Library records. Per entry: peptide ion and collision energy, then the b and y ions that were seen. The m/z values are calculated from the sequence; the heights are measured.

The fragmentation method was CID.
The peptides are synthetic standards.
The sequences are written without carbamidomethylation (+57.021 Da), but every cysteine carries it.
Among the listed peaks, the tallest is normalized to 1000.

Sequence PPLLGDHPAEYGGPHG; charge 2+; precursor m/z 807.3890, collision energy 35
308.197 ... 70 "b_3+"
310.151 ... 70 "y_3+"
367.172 ... 70 "y_4+"
394.172 ... 30 "y_8++"
421.281 ... 120 "b_4+"
424.194 ... 140 "y_5+"
478.302 ... 60 "b_5+"
511.228 ... 20 "y_10++"
514.264 ... 30 "b_10++"
587.257 ... 420 "y_6+"
593.329 ... 1000 "b_6+"
595.796 ... 30 "b_11++"
597.252 ... 40 "y_12++"
624.306 ... 30 "b_12++"
652.817 ... 80 "b_13++"
653.794 ... 120 "y_13++"
701.344 ... 110 "b_14++"
710.336 ... 240 "y_14++"
716.300 ... 150 "y_7+"
730.388 ... 470 "b_7+"
758.863 ... 790 "y_15++"
769.873 ... 760 "b_15++"
787.337 ... 170 "y_8+"
827.441 ... 40 "b_8+"
884.390 ... 900 "y_9+"
898.478 ... 90 "b_9+"
1021.449 ... 910 "y_10+"
1027.521 ... 340 "b_10+"
1136.476 ... 90 "y_11+"
1190.584 ... 200 "b_11+"
1193.497 ... 280 "y_12+"
1247.605 ... 140 "b_12+"
1304.627 ... 270 "b_13+"
1306.581 ... 130 "y_13+"
1401.680 ... 20 "b_14+"
1419.665 ... 60 "y_14+"
1516.718 ... 30 "y_15+"

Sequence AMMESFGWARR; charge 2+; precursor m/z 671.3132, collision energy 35
203.085 ... 40 "b_2+"
323.183 ... 30 "y_5++"
331.220 ... 20 "y_2+"
334.125 ... 40 "b_3+"
396.717 ... 70 "y_6++"
402.257 ... 40 "y_3+"
440.233 ... 1000 "y_7++"
463.168 ... 30 "b_4+"
504.754 ... 70 "y_8++"
550.200 ... 60 "b_5+"
570.274 ... 250 "y_9++"
588.336 ... 40 "y_4+"
635.795 ... 80 "y_10++"
645.358 ... 140 "y_5+"
697.268 ... 100 "b_6+"
754.290 ... 10 "b_7+"
792.426 ... 50 "y_6+"
879.458 ... 60 "y_7+"
940.369 ... 20 "b_8+"
1008.501 ... 20 "y_8+"
1011.406 ... 10 "b_9+"
1139.542 ... 60 "y_9+"
1167.507 ... 340 "b_10+"

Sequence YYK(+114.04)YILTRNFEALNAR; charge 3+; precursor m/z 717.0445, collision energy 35
246.156 ... 20 "y_2+"
327.134 ... 50 "b_2+"
360.199 ... 30 "y_3+"
473.283 ... 60 "y_4+"
544.320 ... 220 "y_5+"
545.791 ... 160 "y_9++"
569.272 ... 360 "b_3+"
596.315 ... 370 "y_10++"
608.330 ... 430 "b_8++"
652.857 ... 360 "y_11++"
665.351 ... 80 "b_9++"
673.363 ... 260 "y_6+"
709.399 ... 190 "y_12++"
732.335 ... 60 "b_4+"
738.885 ... 110 "b_10++"
790.931 ... 710 "y_13++"
803.407 ... 140 "b_11++"
820.431 ... 70 "y_7+"
838.925 ... 20 "b_12++"
845.419 ... 120 "b_5+"
895.467 ... 50 "b_13++"
912.000 ... 1000 "y_14++"
934.474 ... 70 "y_8+"
952.489 ... 20 "b_14++"
958.503 ... 70 "b_6+"
988.007 ... 20 "b_15++"
993.531 ... 70 "y_15++"
1059.551 ... 20 "b_7+"